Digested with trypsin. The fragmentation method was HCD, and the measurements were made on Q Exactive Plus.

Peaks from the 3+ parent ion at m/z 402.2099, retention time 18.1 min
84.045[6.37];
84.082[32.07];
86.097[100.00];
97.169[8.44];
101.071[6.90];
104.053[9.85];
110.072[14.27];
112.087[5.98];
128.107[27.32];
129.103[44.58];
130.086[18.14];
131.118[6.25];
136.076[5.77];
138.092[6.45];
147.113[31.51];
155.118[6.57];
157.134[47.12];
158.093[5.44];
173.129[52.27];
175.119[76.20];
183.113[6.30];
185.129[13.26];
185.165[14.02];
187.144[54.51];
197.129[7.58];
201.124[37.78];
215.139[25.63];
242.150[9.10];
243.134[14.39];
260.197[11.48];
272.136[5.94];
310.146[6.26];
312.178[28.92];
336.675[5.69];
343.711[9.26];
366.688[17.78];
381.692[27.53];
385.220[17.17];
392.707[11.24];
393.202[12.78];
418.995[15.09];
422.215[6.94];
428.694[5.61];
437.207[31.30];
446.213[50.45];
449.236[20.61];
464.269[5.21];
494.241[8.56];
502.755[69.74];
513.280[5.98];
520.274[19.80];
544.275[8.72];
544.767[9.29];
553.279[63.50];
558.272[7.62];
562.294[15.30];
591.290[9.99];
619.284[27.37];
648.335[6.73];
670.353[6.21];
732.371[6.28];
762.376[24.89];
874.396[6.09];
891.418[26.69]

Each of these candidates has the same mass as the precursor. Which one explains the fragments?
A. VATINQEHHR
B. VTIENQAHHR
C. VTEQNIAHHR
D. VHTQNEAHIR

B, sequence VTIENQAHHR. b and y ion matches: 4 for A, 12 for B, 7 for C and 2 for D.

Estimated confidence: very high, 99%
What each peak is: 84.045 -> immonium E-18; 86.097 -> immonium L/I; 101.071 -> immonium Q; 110.072 -> immonium H; 112.087 -> immonium R-17; 158.093 -> y1-17; 173.129 -> a2; 175.119 -> y1; 183.113 -> b2-18; 187.144 -> internal-TI-28; 197.129 -> internal-TI-18; 201.124 -> b2; 215.139 -> internal-TI; 243.134 -> internal-IE; 312.178 -> y2; 381.692 -> y6(2+); 437.207 -> y7-18(2+); 446.213 -> y7(2+); 449.236 -> y3; 494.241 -> y8-17(2+); 502.755 -> y8(2+); 520.274 -> y4; 544.275 -> y9-18(2+); 544.767 -> y9-17(2+); 553.279 -> y9(2+); 648.335 -> y5; 762.376 -> y6; 874.396 -> y7-17; 891.418 -> y7